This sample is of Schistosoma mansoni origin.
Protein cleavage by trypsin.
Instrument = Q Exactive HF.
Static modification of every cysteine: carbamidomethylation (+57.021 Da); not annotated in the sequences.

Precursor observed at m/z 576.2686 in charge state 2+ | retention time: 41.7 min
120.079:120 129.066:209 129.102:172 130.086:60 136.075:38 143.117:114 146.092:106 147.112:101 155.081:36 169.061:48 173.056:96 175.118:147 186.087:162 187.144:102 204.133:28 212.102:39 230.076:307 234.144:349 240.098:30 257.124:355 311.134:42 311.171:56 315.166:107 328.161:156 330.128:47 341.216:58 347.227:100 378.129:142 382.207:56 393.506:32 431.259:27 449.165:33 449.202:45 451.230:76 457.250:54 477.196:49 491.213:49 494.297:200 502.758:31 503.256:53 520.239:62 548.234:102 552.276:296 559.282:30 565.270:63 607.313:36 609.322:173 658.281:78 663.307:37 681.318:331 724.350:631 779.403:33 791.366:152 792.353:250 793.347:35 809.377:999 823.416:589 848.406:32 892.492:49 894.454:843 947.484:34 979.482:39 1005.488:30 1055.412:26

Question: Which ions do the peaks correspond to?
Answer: y1 +R = 175.12, y3 +FE = 451.23, y4 +T = 552.28, y5 +E = 681.32, y6 +Q = 809.38, y8 +GI = 979.48, b2 +DG = 173.06, b3 +G = 230.08, y5-H2O = 663.31, y6-H2O = 791.37, y6-NH3 = 792.35, imm F = 120.08

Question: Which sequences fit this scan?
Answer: DGGIQETFER
Estimated probability: 99%
Probably mixed in: AGQAVDDFISK [z=2] - b2 = 129.07, y1 = 147.11, y2 = 234.14, b3 = 257.12, b4 = 328.16, y3 = 347.23, y4 = 494.30, y5 = 609.32, y6 = 724.35, y7 = 823.42, y8 = 894.45